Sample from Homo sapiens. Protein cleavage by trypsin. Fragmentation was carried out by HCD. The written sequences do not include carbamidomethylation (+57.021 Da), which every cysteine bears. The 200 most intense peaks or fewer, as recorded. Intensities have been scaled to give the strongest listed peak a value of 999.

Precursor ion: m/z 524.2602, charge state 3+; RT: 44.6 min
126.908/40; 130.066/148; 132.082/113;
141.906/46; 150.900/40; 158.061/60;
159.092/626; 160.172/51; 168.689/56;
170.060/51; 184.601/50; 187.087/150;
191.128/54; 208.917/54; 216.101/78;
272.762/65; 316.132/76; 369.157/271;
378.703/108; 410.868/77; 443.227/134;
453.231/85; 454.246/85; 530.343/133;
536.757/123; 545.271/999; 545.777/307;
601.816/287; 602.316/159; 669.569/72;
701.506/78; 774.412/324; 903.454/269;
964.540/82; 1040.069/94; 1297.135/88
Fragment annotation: 159.092 imm. W, 316.132 internal WE, 369.157 b3, 378.703 y6-H2O^2+, 443.227 y7-H2O^2+, 530.343 y4, 536.757 y8-NH3^2+, 545.271 y8^2+, 545.777 y8^2+ iso1, 601.816 y9^2+, 602.316 y9^2+ iso1, 774.412 y6, 903.454 y7
Leading candidate: [Gln->pyro-Glu]-QAWLWEEDKNLR - good
Calculated mass: 1569.7576 Da | Explained intensity: 69% | Backbone bonds with an ion: 5 of 11 | Protein match: Telomeric repeat-binding factor 1 (TERF1, P54274) | Position in protein: 381-392 | Organism: Homo sapiens